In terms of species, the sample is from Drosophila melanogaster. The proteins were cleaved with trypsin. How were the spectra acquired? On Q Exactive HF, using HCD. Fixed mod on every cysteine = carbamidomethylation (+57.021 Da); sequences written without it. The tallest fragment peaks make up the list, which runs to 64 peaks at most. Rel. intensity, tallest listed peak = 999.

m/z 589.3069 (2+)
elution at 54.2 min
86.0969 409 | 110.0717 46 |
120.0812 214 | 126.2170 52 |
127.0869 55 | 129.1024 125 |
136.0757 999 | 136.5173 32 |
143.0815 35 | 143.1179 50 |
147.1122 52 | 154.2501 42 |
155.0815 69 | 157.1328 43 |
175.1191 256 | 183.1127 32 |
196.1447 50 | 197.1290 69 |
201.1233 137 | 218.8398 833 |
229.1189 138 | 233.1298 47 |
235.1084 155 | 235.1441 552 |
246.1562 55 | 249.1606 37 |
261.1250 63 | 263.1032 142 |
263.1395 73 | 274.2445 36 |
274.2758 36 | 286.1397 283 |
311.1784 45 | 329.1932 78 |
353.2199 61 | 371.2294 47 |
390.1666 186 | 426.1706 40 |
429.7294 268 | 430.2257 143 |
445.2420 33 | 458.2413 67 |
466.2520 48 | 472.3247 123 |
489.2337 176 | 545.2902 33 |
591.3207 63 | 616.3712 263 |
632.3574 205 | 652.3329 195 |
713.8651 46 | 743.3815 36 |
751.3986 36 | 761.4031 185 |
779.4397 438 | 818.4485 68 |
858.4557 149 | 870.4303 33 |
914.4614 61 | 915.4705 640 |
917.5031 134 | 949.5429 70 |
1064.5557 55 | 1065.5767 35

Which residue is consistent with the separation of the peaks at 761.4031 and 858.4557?
The separation is 97.0526, consistent with proline (P) at residue mass 97.0528.

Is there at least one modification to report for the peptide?
Nope.

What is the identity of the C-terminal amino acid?
Arginine (R)

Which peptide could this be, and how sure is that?
VYGPECLIAR, 99%

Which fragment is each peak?
Imm-Y 136.0757, y8 915.4705, a2 235.1441, Imm-L/I 86.0969, y7^2 429.7294, y1 175.1191, y5 632.3574, y6 761.4031, y7 858.4557, y4 472.3247, b2 263.1395, internal GP 155.0815, y8^2 458.2413, y2 246.1562, internal GP-CO 127.0869, y6-H2O 743.3815

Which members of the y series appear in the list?
y1, y2, y4, y5, y6, y7 and y8.